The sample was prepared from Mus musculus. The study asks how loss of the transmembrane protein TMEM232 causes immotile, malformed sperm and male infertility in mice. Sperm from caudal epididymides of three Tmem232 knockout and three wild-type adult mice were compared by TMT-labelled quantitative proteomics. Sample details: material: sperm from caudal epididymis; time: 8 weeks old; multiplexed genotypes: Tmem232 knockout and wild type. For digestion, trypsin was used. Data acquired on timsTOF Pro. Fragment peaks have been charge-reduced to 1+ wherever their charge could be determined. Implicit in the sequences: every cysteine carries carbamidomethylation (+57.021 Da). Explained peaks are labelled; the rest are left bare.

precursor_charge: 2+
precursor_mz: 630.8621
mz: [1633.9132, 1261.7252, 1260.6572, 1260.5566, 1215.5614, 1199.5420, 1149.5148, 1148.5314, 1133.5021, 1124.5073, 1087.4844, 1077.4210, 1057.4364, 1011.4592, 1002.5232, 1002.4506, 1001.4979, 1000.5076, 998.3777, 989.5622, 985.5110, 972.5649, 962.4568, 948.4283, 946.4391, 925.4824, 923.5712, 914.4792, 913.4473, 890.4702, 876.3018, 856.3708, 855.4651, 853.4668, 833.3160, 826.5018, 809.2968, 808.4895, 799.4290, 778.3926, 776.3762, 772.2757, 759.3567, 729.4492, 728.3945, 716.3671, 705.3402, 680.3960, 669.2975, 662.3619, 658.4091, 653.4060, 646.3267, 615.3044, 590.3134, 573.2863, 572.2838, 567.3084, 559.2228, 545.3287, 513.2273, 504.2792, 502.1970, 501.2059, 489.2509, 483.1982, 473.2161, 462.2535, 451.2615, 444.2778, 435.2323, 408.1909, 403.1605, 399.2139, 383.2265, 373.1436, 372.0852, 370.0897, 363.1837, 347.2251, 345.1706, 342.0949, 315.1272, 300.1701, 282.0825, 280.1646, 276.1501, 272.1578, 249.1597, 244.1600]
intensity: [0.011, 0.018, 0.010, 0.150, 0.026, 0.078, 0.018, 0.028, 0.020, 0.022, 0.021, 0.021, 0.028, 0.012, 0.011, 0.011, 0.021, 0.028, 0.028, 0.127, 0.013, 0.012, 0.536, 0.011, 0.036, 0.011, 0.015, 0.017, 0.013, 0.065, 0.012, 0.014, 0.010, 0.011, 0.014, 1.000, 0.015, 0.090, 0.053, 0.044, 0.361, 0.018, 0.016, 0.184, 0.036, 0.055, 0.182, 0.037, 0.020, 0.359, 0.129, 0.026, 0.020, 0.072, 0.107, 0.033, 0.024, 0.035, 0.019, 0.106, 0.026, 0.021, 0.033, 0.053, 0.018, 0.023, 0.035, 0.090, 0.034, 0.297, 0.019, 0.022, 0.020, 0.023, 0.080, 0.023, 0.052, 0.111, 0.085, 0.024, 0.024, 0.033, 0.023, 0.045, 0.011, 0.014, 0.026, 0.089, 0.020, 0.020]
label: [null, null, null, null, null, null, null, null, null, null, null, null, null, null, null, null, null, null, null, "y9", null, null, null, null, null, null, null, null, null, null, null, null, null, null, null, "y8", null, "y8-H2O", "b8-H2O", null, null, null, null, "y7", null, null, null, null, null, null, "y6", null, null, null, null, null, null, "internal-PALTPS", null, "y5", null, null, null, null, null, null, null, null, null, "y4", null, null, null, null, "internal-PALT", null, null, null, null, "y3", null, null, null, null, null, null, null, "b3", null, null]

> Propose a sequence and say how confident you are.
SALYPALTPSIK (99%)

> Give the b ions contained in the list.
b3.

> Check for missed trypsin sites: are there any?
Count: 0.

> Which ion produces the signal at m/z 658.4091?
The peak at m/z 658.4091 is y6: the last 6 residues (LTPSIK), charge 1+.

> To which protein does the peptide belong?
Gag-Pol polyprotein (gag-pro-pol, G4V4Z1), residues 126 to 137 (other genes whose proteins hold it: 15).